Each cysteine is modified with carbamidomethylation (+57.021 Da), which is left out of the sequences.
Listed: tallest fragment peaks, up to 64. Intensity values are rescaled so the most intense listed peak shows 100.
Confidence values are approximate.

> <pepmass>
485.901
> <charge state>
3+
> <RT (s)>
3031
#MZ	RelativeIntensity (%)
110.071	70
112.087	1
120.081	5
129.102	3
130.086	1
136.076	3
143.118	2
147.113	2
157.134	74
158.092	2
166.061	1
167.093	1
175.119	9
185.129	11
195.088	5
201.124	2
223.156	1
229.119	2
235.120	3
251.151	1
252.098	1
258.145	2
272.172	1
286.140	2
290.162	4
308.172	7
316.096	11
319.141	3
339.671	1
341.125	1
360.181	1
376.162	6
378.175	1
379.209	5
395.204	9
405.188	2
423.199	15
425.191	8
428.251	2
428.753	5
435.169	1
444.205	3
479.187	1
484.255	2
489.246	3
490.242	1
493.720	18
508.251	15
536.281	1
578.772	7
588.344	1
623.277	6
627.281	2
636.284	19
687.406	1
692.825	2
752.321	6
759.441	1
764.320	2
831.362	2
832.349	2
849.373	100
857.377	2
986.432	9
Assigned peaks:
175.119 y1 +R
379.209 y3 +GF
508.251 y4 +E
623.277 y5 +D
752.321 y6 +E
849.373 y7 +P
425.191 y7²⁺
986.432 y8 +H
493.720 y8²⁺
578.772 y10²⁺ +GI
636.284 y11²⁺ +D
692.825 y12²⁺ +I
185.129 b2 +AI
158.092 y1-NH3
490.242 y4-H2O
831.362 y7-H2O
832.349 y7-NH3
627.281 y11-H2O²⁺
157.134 a2
201.124 int(ID-CO)
223.156 int(IH-CO)
229.119 int(ID)
235.120 int(HP)
251.151 int(IH)
286.140 int(IDG)
308.172 int(GIH)
423.199 int(DGIH)
479.187 int(HPED)
110.071 imm(H)
112.087 imm(R-NH3)
120.081 imm(F)
Peptide call: AIDGIHPEDEGFR - high
Modifications: none
Share of listed intensity explained: 82%
Bond coverage: 10 of 12
Protein match: Amidohydrolase family protein (GQ588_12005, A0A857DKH9)
Protein's organism: Dehalobacter restrictus

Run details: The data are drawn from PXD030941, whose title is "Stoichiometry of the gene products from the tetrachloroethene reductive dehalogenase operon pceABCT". The origin of the sample is Dehalobacter restrictus. Digestion enzyme: trypsin. The instrument in this experiment was Orbitrap Exploris 480; ions were fragmented by HCD.